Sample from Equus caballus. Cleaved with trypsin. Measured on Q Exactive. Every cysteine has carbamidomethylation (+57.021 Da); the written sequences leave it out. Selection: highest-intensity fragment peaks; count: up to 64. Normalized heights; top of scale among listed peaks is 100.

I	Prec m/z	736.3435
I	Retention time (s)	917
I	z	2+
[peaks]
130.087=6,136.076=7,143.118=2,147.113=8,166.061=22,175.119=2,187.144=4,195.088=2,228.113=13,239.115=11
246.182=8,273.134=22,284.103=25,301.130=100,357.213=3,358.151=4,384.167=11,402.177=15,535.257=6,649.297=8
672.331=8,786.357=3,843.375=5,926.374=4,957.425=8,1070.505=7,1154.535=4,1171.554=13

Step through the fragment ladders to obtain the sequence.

Precursor m/z 736.3435, charge 2+, neutral mass 1470.672 Da.

Series: y; read from: C-terminus; start: water plus a proton (19.018):
y1 147.113: +128.095 = K
y2 246.182: +99.069 = V
y4 535.257: +289.075 = a gap (could be C(+57.02) + E, in either order)
y5 649.297: +114.040 = N
y6 786.357: +137.060 = H
y7 843.375: +57.018 = G
y8 957.425: +114.050 = N
y9 1070.505: +113.080 = L/I
y10 1171.554: +101.049 = T
The last y ion falls 300.13 short of MH+, which corresponds to a gap (could be H + Y, or N + W, in either order)

b-ion series, N-terminus onward, starting at 1.007 (a proton):
b2 301.130: +300.123 = a gap (could be H + Y, or N + W, in either order)
b3 402.177: +101.047 = T

Reading, N- to C-terminus: [300.123]TLNGHN[289.075]VK (unresolved stretches are given as masses). Read L as L or I.

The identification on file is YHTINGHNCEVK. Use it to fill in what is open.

YH accounts for the 300.123 gap (calc. 300.122).
C(cam)E accounts for the 289.075 gap (calc. 289.073).
Whole peptide: calculated 1470.667 Da, measured 1470.672.

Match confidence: 99%
Peak labels: y1 = 147.11, y2 = 246.18, y4 = 535.26, y5 = 649.30, y6 = 786.36, y7 = 843.38, y8 = 957.43, y9 = 1070.51, y10 = 1171.55, b2 = 301.13, b3 = 402.18, y1-NH3 = 130.09, y3-H2O = 357.21, y10-NH3 = 1154.54, b3-H2O = 384.17, a2 = 273.13, int GH = 195.09, int HT = 239.12, imm Y = 136.08